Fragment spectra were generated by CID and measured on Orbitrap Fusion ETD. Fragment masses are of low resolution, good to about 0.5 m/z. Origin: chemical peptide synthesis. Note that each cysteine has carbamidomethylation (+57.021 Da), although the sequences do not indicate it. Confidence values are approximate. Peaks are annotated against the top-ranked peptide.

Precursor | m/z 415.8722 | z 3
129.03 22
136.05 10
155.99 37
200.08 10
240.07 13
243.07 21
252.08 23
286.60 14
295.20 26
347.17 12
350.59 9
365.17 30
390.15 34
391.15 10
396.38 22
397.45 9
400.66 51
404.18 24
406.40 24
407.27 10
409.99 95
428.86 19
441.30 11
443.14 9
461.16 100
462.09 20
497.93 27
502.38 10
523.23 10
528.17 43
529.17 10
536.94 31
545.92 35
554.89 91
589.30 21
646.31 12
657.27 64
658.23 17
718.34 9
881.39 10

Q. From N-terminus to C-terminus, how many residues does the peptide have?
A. Number of residues: 10.

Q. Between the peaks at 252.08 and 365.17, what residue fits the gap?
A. The residue mass of leucine or isoleucine (L/I) is 113.08, which matches the gap of 113.09.

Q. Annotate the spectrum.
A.
136.05  immonium Y
155.99  y1
243.07  y2
252.08  b2
295.20  y5^2
347.17  b3-H2O
365.17  b3
390.15  y3
391.15  y3 13C
409.99  parent-H2O^3
428.86  b7^2
441.30  y7^2
443.14  y4-H2O
461.16  y4
462.09  y4 13C
497.93  y8^2
502.38  b8^2
528.17  b4
529.17  b4 13C
536.94  b9-H2O^2
545.92  b9^2
554.89  y9^2
589.30  y5
657.27  b5
658.23  b5 13C
718.34  y6
881.39  y7

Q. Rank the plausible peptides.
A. HNIYEKAFSH, 99%

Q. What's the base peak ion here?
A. m/z 461.16 represents y4, namely the last 4 residues (AFSH), charge 1+.